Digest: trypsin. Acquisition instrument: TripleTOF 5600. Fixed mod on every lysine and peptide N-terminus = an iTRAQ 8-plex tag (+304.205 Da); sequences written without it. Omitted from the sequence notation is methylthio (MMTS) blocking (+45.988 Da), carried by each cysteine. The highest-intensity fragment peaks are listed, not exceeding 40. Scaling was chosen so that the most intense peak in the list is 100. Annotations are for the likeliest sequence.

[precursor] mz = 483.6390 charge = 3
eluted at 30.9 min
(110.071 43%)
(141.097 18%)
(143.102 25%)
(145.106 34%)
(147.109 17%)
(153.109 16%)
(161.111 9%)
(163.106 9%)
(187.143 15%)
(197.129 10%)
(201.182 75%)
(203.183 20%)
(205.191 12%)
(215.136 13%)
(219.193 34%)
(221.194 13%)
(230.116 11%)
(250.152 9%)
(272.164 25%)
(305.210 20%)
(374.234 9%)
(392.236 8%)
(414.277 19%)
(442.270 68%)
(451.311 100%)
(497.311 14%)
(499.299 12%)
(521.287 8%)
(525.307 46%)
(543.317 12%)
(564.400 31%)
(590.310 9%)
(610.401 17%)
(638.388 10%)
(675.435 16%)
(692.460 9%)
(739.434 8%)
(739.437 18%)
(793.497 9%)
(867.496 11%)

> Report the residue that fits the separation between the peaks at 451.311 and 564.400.
That is a gap of 113.089, so it matches leucine or isoleucine (L/I) (residue mass 113.084).

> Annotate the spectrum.
- 451.311: y1 +K
- 564.400: y2 +I
- 692.460: y3 +Q
- 793.497: y4 +T
- 442.270: b1 +H
- 543.317: b2 +T
- 272.164: b2^2
- 675.435: y3-NH3
- 525.307: b2-H2O
- 638.388: b3-H2O
- 739.437: b4-H2O
- 867.496: b5-H2O
- 414.277: a1
- 187.143: internal TL-CO
- 197.129: internal TL-H2O
- 215.136: internal TL
- 110.071: imm H
- 305.210: tag ion

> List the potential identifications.
HTLTQIK
Assignment confidence: 0.99

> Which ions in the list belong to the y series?
y1, y2, y3 and y4.